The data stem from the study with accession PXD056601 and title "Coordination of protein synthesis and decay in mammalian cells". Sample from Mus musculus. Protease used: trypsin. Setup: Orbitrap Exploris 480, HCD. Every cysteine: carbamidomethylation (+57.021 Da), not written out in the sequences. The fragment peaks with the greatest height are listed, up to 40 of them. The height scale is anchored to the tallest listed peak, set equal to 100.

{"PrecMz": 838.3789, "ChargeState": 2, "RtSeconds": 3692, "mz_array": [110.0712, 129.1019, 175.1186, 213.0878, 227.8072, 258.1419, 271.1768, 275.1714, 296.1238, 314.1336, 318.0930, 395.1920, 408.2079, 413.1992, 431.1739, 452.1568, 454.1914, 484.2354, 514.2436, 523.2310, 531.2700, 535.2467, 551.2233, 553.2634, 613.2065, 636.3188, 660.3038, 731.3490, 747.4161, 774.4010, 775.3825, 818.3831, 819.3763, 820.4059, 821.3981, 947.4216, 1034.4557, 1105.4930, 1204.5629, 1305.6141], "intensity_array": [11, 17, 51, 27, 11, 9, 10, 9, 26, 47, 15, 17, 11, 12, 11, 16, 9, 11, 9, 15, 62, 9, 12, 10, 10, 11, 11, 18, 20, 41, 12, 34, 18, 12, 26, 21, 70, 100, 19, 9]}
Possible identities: {"SAPDTVASESAEPVCR": "99%"}
Backbone bonds with an ion: 9 of 15
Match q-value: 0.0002
From protein: Ubiquitin carboxyl-terminal hydrolase 16 (Usp16, Q99LG0)
Protein positions: 10-25
Taxon: Mus musculus
Stretches of unproven order: S1-D4, A11-E12, P13-C15
Peak identities: 175.12 [y1]; 213.09 [internal-PD]; 258.14 [internal-VAS]; 296.12 [internal-PDT-H2O]; 314.13 [internal-PDT]; 413.20 [internal-PDTV]; 454.19 [b5-H2O]; 514.24 [y4-NH3]; 531.27 [y4]; 553.26 [b6-H2O]; 731.35 [y6]; 818.38 [y7]; 947.42 [y8]; 1034.46 [y9]; 1105.49 [y10]; 1204.56 [y11]; 1305.61 [y12]